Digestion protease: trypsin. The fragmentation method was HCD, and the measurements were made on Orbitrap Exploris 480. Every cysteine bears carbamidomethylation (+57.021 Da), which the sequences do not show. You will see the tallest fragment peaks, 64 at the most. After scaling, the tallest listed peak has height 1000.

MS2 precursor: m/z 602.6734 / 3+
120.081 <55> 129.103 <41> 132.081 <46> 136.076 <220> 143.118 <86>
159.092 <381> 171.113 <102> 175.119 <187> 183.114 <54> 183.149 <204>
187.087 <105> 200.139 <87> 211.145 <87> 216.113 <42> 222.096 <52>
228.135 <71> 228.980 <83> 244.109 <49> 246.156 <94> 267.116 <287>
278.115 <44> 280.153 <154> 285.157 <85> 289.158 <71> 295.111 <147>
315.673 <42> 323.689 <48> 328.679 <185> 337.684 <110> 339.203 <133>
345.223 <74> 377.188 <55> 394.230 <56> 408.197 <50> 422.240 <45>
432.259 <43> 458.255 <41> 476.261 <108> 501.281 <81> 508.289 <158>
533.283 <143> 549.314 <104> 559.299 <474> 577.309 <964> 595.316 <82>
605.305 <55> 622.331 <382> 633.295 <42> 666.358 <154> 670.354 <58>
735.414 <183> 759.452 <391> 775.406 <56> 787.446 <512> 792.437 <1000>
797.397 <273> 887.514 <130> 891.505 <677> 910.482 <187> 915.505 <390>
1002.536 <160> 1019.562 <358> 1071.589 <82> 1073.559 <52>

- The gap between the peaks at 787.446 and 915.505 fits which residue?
  The spacing comes out at 128.059. That corresponds to glutamine (Q), residue mass 128.059.

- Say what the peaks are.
  175.119 (y1), 246.156 (y2), 345.223 (y3), 508.289 (y4), 622.331 (y5), 735.414 (y6), 792.437 (y7), 891.505 (y8), 1019.562 (y9), 476.261 (b4), 577.309 (b5), 289.158 (b5^2), 337.684 (b6^2), 787.446 (b7), 394.230 (b7^2), 915.505 (b8), 458.255 (b8^2), 1071.589 (b10), 605.305 (y5-17), 775.406 (y7-17), 1002.536 (y9-17), 559.299 (b5-18), 280.153 (b5-18^2), 328.679 (b6-18^2), 549.314 (a5), 759.452 (a7), 887.514 (a8), 143.118 (internal-GL-28), 171.113 (internal-GL), 183.149 (internal-PI-28), 200.139 (internal-QV-28), 211.145 (internal-PI), 228.135 (internal-QV), 278.115 (internal-NY), 285.157 (internal-QVG), 339.203 (internal-PIQ), 136.076 (imm(Y))

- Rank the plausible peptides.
  1) RYGVTPIQVGLNYVAR (confidence 99%)
Probably mixed in: MYIMAYGSLR, 2+, precursor 602.80. Ions: 295.111 (b2), 408.197 (b3), 432.259 (y4), 595.316 (y5), 666.358 (y6), 797.397 (y7), 910.482 (y8)